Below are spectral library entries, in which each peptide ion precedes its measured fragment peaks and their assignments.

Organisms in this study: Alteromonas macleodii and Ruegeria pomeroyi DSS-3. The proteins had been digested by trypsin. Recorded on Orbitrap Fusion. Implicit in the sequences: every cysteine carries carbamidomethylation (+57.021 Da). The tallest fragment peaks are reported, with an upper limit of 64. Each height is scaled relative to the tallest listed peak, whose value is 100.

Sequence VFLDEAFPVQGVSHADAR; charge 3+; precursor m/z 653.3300
157.133 | 11
169.133 | 21 (int(PV-CO))
175.119 | 14 (y1)
183.112 | 5
185.128 | 7
191.118 | 5 (int(AF-CO))
197.128 | 12 (int(PV))
201.087 | 9 (int(EA))
201.123 | 11 (int(LD-CO))
217.081 | 8 (int(DE-CO))
219.114 | 4 (int(AF))
219.149 | 100 (a2)
229.117 | 24 (int(LD))
231.112 | 6
233.164 | 15 (int(FL-CO))
245.076 | 36 (int(DE))
245.128 | 5 (int(FP))
246.156 | 82 (y2)
247.142 | 63 (b2)
256.092 | 5
261.159 | 7 (int(FL))
274.103 | 8
312.180 | 6
316.113 | 51 (int(DEA))
325.186 | 17 (int(PVQ))
358.160 | 12 (int(LDE))
361.182 | 5 (y3)
376.186 | 11 (int(FLD))
382.208 | 6 (int(PVQG))
429.197 | 12 (int(LDEA))
432.219 | 7 (y4)
448.232 | 6
461.728 | 6 (y9-H2O++)
462.221 | 14 (y9-NH3++)
463.177 | 7
470.733 | 8 (y9++)
481.276 | 4 (int(PVQGV))
520.267 | 5 (y10++)
531.243 | 5
563.259 | 5
568.793 | 53 (y11++)
570.287 | 5
576.264 | 4
634.298 | 9
642.327 | 21 (y12++)
644.302 | 4
656.309 | 27 (y6)
698.357 | 11
743.371 | 4
747.380 | 11
755.378 | 7 (y7)
812.399 | 44 (y8)
846.449 | 6
872.413 | 7
891.431 | 15
900.415 | 14
923.434 | 11 (y9-NH3)
940.458 | 34 (y9)
971.454 | 15
1039.522 | 16 (y10)
1070.520 | 5
1119.550 | 14 (y11-NH3)
1136.579 | 87 (y11)
1283.649 | 7 (y12)
How sure: firm, 99%

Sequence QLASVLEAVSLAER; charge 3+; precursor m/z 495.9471
157.133 | 4
158.092 | 5 (y1-NH3)
159.113 | 4 (int(SV-CO))
169.133 | 4
171.113 | 5 (int(AV))
173.092 | 4 (int(EA-CO))
173.128 | 13 (int(SL-CO))
175.119 | 27 (y1)
185.128 | 7
187.108 | 6 (int(SV))
197.129 | 8
201.087 | 7 (int(EA))
201.123 | 11 (int(SL))
214.154 | 7 (a2)
224.139 | 4 (b2-H2O)
240.134 | 7 (int(ASV-H2O))
242.149 | 9 (b2)
243.133 | 6 (int(LE))
254.149 | 3 (int(LAS-H2O))
258.145 | 4 (int(ASV))
269.124 | 3
272.160 | 4 (int(LAS))
282.181 | 4
287.134 | 7 (y2-NH3)
295.175 | 3 (b3-H2O)
296.159 | 4 (b3-NH3)
304.160 | 8 (y2)
313.187 | 6 (b3)
340.161 | 4
353.218 | 4
358.173 | 7 (y3-NH3)
364.198 | 4
365.180 | 7
371.193 | 3
375.198 | 35 (y3)
382.208 | 7 (b4-H2O)
391.237 | 3
400.219 | 3 (b4)
436.256 | 4
440.226 | 3
463.265 | 4
464.253 | 9
465.250 | 4
481.276 | 13 (b5-H2O)
482.268 | 9
488.282 | 25 (y4)
499.286 | 9 (b5)
531.271 | 4
557.299 | 5 (y5-H2O)
558.294 | 3
575.314 | 100 (y5)
591.352 | 6
594.364 | 7 (b6-H2O)
595.351 | 4
612.369 | 7 (b6)
674.383 | 27 (y6)
690.423 | 4
723.399 | 11 (b7-H2O)
741.413 | 8 (b7)
745.420 | 20 (y7)
787.471 | 4
794.438 | 5 (b8-H2O)
856.454 | 4 (y8-H2O)
874.464 | 10 (y8)
How sure: firm, 99%

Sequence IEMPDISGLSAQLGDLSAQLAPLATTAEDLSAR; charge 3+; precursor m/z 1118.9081
159.077 | 3 (int(SA))
175.119 | 4 (y1)
183.149 | 8 (int(PL-CO))
200.103 | 4 (int(AQ))
211.144 | 6 (int(PL))
213.087 | 5 (int(PD))
215.139 | 4 (a2)
242.150 | 2 (int(QL))
243.134 | 16 (b2)
282.180 | 6 (int(LAP))
286.140 | 4 (int(LGD))
287.134 | 5 (int(SAQ))
313.186 | 5 (int(AQL))
326.170 | 5 (int(PDI))
333.189 | 5 (y3)
374.176 | 4 (b3)
400.220 | 4 (int(LSAQ))
413.203 | 2 (int(PDIS))
414.201 | 2 (int(QLGD))
446.271 | 13 (y4)
482.264 | 3
544.272 | 2 (y5-NH3)
555.322 | 3
561.299 | 3 (y5)
568.306 | 3
572.271 | 5
583.313 | 5 (int(PDISGL))
586.259 | 3 (b5)
613.823 | 2 (y12-H2O++)
622.825 | 12 (y12++)
658.350 | 3 (y13++)
685.350 | 7
690.346 | 5 (y6)
699.340 | 8 (b6)
756.388 | 3
761.379 | 9 (y7)
813.405 | 2
825.409 | 3
833.942 | 3
843.411 | 3
844.400 | 2
862.424 | 9 (y8)
869.448 | 5
942.496 | 2
956.474 | 7 (b9)
963.473 | 14 (y9)
1034.506 | 13 (y10)
1043.525 | 3
1114.559 | 2 (b11)
1147.592 | 5 (y11)
1154.576 | 2
1226.651 | 4 (y12-H2O)
1228.618 | 3
1242.601 | 5 (b12)
1244.646 | 100 (y12)
1247.676 | 3 (y25-H2O++)
1315.686 | 31 (y13)
1355.689 | 5 (b13)
1428.780 | 10 (y14)
1527.734 | 4 (b15)
1528.714 | 2
1556.829 | 3 (y15)
1627.853 | 2 (y16)
1714.886 | 2 (y17)
How sure: firm, 99%